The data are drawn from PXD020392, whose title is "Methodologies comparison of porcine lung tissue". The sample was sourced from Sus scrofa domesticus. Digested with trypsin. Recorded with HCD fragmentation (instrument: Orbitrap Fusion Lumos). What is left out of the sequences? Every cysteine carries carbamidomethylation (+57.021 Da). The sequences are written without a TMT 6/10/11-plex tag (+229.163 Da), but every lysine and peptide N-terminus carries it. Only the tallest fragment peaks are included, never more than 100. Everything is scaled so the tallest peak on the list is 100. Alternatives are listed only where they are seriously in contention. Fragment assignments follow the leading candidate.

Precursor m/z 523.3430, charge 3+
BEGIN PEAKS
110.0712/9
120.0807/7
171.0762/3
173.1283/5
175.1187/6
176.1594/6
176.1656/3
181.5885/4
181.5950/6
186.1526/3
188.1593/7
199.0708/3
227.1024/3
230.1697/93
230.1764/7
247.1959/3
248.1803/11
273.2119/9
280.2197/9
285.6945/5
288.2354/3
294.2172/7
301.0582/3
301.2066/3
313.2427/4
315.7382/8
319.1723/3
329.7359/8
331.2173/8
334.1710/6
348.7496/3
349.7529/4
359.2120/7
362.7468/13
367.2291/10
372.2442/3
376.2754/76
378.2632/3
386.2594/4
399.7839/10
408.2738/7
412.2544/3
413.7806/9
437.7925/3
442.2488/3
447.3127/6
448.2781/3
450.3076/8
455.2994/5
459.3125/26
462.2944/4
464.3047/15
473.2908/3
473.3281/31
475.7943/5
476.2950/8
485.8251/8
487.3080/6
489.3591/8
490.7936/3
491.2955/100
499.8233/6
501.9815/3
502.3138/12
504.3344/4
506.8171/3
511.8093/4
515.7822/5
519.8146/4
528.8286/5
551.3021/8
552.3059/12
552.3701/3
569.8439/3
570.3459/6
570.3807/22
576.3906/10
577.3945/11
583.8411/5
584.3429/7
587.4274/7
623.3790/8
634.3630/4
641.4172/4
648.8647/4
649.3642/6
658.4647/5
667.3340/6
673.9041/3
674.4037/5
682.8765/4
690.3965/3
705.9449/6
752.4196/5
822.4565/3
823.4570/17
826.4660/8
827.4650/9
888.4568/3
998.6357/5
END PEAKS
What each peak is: y1 +K = 376.2754, y2 +P = 473.3281, y3 +P = 570.3807, y3++ = 285.6945, y4 +A = 641.4172, y8++ = 491.2955, b1 +K = 587.4274, b1++ = 294.2172, b2 +A = 658.4647, b2++ = 329.7359, b3++ +P = 378.2632, b4++ +A = 413.7806, b5++ +T = 464.3047, b6 +A = 998.6357, b6++ = 499.8233, y3-H2O = 552.3701, b5-H2O++ = 455.2994, whole tag = 230.1697
Likeliest peptide: KAPATAPPK
Certainty: 99%
Competing matches: none
Formula: C64[13C]12H129N14[15N]3O17; Calculated mass: 1567.0066 Da; Error: +0.4 ppm; Explained intensity: 45%; Bonds covered: 8 of 8; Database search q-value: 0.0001; Order not shown by the fragments: none